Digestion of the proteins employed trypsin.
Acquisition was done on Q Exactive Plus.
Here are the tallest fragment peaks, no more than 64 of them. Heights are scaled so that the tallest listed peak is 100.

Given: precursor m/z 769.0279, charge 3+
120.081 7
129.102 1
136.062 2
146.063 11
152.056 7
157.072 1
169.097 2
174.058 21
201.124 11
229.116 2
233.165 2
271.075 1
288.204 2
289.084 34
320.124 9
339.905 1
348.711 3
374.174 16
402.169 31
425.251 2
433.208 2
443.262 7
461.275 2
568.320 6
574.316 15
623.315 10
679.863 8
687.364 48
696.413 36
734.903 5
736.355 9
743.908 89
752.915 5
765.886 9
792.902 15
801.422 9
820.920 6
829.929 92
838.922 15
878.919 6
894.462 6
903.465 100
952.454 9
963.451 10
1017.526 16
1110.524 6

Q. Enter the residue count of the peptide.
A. Peptide length = 20 residues.

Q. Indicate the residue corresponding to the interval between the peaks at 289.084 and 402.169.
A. The gap equals 113.085 and corresponds to leucine or isoleucine (L/I), which has a residue mass of 113.084.

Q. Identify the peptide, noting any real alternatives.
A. [+42.0106]-MDLFGDLPEPERS[+79.9663]PRPAAGK, 99%

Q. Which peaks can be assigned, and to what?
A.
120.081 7 immonium F
129.102 1 y1-H2O
136.062 2 ?
146.063 11 a1
152.056 7 ?
157.072 1 ?
169.097 2 int PA
174.058 21 b1
201.124 11 int DL-CO
229.116 2 int DL
233.165 2 ?
271.075 1 b2-H2O
288.204 2 ?
289.084 34 b2
320.124 9 int FGD
339.905 1 ?
348.711 3 y7 2+
374.174 16 a3
402.169 31 b3
425.251 2 ?
433.208 2 int DLFG
443.262 7 y5
461.275 2 y9-H3PO4 2+
568.320 6 ?
574.316 15 y11-H3PO4 2+
623.315 10 y11 2+
679.863 8 ?
687.364 48 y13-H3PO4 2+
696.413 36 y7
734.903 5 ?
736.355 9 y13 2+
743.908 89 y14-H3PO4 2+
752.915 5 ?
765.886 9 ?
792.902 15 y14 2+
801.422 9 y15-H3PO4 2+
820.920 6 ?
829.929 92 y16-H3PO4 2+
838.922 15 ?
878.919 6 y16 2+
894.462 6 ?
903.465 100 y17-H3PO4 2+
952.454 9 y17 2+
963.451 10 ?
1017.526 16 y19-H3PO4 2+
1110.524 6 ?